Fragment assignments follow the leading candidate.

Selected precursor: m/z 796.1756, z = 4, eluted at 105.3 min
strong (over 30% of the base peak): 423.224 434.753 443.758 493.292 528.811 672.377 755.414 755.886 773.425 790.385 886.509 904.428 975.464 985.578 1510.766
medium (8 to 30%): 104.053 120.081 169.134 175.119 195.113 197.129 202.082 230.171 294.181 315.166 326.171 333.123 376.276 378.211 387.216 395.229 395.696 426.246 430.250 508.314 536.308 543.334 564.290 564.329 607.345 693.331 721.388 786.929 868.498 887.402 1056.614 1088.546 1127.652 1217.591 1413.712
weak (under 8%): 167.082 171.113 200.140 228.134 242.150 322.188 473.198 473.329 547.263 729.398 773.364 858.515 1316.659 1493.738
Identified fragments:
mz,ion
175.119,y(1)
322.188,y(2)
564.290,y(4)
693.331,y(5)
790.385,y(6)
395.696,y(6)++
904.428,y(7)
975.464,y(8)
1088.546,y(9)
1217.591,y(10)
1316.659,y(11)
1413.712,y(12)
1510.766,y(13)
755.886,y(13)++
430.250,b(2)
543.334,b(3)
672.377,b(4)
773.425,b(5)
886.509,b(6)
985.578,b(7)
1056.614,b(8)
1127.652,b(9)
547.263,y(4)-NH3
773.364,y(6)-NH3
887.402,y(7)-NH3
1493.738,y(13)-NH3
755.414,b(5)-H2O
868.498,b(6)-H2O
858.515,a(6)
169.134,int(VP-CO)
171.113,int(VA)
195.113,int(PP)
197.129,int(VP)
200.140,int(NL-CO)
202.082,int(SN)
228.134,int(NL)
242.150,int(VAA)
294.181,int(VPP)
315.166,int(SNL)
326.171,int(PVE)
333.123,int(MSN)
423.224,int(PPVE)
536.308,int(PPVEL)
607.345,int(PPVELA)
104.053,imm M
120.081,imm F
230.171,intact tag
Candidates, best first:
- [TMT6plex]-EAIETIVAAMSNLVPPVELANPENQFR: firm
Formula: C138[13C]4H230N35[15N]O44S; Calculated mass: 3180.6692 Da; Mass error: +1.3 ppm; Protein: Guanine nucleotide-binding protein G(s) subunit alpha isoforms XLas (Gnas, Q6R0H7); Protein positions: 840-866; Observed mass: 3180.673 Da

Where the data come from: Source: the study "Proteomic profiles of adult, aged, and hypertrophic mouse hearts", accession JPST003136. Source species: Mus musculus. Conditions of this sample: strain: C57BL/6J; material: heart left ventricle. Cleavage enzyme: trypsin. Recorded with HCD fragmentation (instrument: Q Exactive).